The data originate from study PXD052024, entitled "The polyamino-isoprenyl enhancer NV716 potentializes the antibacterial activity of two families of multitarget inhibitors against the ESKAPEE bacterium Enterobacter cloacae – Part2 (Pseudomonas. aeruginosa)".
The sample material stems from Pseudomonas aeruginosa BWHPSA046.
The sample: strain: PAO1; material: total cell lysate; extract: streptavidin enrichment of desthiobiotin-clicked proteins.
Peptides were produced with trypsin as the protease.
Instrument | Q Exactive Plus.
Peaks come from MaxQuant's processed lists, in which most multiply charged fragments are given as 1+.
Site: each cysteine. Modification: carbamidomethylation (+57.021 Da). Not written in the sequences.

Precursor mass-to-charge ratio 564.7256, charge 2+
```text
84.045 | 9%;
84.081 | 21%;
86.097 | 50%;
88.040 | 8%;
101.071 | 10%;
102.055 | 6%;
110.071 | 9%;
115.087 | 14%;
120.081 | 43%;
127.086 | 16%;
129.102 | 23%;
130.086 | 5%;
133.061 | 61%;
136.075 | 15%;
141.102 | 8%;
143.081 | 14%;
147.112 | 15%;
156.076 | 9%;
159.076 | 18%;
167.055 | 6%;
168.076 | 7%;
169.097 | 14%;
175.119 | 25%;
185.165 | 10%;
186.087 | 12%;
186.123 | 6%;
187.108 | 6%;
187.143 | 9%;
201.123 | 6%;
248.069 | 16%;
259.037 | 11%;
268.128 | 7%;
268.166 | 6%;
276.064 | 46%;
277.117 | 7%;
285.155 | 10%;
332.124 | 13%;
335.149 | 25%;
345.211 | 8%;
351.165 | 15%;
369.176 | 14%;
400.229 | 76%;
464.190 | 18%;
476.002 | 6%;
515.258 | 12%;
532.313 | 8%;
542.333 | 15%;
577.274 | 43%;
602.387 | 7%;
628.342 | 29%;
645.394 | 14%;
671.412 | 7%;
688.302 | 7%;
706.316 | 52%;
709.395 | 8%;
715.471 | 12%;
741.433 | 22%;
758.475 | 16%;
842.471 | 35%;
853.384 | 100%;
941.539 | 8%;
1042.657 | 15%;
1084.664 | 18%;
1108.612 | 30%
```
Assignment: DCFELECR
Chance of being right: 0.99
Monoisotopic mass: 1127.4376 Da | Precursor mass error: -0.8 ppm | Matched intensity: 38% | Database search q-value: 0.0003 | Stretches of unproven order: D1-C2
Annotation: 175.119 y1 | 335.149 y2 | 464.190 y3 | 577.274 y4 | 706.316 y5 | 853.384 y6 | 276.064 b2 | 688.302 y5-18 | 88.040 a1 | 248.069 a2 | 84.045 immonium E-18 | 86.097 immonium L/I | 102.055 immonium E | 120.081 immonium F